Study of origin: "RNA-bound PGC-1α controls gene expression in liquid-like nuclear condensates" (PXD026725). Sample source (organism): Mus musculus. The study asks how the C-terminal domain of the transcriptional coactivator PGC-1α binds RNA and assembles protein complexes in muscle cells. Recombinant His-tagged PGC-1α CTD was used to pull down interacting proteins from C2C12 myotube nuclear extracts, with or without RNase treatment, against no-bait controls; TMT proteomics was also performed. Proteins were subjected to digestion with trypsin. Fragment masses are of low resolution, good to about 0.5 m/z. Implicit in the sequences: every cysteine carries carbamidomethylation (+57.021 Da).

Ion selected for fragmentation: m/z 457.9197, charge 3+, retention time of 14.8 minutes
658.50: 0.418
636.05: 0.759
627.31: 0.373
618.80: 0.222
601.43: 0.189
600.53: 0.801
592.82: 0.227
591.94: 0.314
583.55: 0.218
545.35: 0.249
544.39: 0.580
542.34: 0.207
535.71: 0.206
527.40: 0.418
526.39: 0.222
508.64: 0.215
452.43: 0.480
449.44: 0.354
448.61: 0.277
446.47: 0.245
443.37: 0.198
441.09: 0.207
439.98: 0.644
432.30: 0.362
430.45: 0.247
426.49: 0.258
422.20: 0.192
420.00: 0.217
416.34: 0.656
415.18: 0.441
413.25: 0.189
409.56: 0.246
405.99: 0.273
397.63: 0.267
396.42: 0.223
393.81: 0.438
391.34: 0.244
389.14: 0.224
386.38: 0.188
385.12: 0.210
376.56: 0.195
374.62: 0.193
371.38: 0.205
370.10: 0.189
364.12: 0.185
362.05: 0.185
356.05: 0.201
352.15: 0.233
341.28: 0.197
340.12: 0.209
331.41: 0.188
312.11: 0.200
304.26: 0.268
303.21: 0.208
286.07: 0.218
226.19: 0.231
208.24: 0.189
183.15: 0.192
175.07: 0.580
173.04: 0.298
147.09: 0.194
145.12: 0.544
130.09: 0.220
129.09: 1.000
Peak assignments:
mz,ion
145.12,a2
173.04,b2
175.07,y1
303.21,y2
393.81,y6(2+)
415.18,b7(2+)
416.34,y3
526.39,y4-18 or b9-18(2+)
544.39,y4
545.35,y4 M+1
600.53,y9(2+)
636.05,y10(2+)
658.50,y5
Possible peptides:
#1 TAERQKNQLQR (confidence 99%)
Mods: none
Theoretical neutral mass: 1370.7379 Da
Mass error: -0.4 ppm
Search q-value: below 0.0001
Observed mass: 1370.737 Da